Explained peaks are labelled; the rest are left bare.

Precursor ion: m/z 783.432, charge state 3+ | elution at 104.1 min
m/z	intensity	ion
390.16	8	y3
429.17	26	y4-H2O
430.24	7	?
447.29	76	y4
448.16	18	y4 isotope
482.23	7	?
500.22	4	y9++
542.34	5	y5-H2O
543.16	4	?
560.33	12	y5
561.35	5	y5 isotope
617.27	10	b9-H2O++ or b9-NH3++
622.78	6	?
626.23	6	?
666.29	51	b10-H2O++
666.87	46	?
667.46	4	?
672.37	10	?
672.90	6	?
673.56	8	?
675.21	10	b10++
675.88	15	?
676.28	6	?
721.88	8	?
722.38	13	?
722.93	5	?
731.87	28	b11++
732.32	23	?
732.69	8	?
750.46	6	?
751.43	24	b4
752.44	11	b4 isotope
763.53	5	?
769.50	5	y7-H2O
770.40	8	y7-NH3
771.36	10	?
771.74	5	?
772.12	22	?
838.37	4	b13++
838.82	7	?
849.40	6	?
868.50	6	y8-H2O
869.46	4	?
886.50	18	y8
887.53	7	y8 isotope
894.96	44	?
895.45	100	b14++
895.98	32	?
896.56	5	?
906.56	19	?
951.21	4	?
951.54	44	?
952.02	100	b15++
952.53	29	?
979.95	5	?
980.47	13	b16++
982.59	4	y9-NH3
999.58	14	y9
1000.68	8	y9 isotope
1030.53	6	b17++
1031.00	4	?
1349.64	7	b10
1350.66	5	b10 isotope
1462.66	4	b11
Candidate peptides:
* (tmtpro)-FEGIPDDATVLVNILGTNR, 90%
Molecular formula: C98[13C]7H171N25[15N]2O33 | Calculated monoisotopic mass: 2347.2708 Da | Bonds covered: 8 of 18 | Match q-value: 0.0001 | From protein: Choice-of-anchor A family protein (KY5_0764, A0A291Q2F1) | Protein positions: 257-275 | Species: Streptomyces formicae | Residues the ladder does not order: F1-I4, P5-V10, V12-N13, N18-R19

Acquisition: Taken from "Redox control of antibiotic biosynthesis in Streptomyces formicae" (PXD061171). The specimen is from Streptomyces formicae. Recorded for this sample: material: whole-cell biomass; medium: SFM agar; time: 5 days growth. The digestion used trypsin. Acquisition: CID on Orbitrap Eclipse. Fragments were measured at unit resolution, so match them within 0.5 m/z.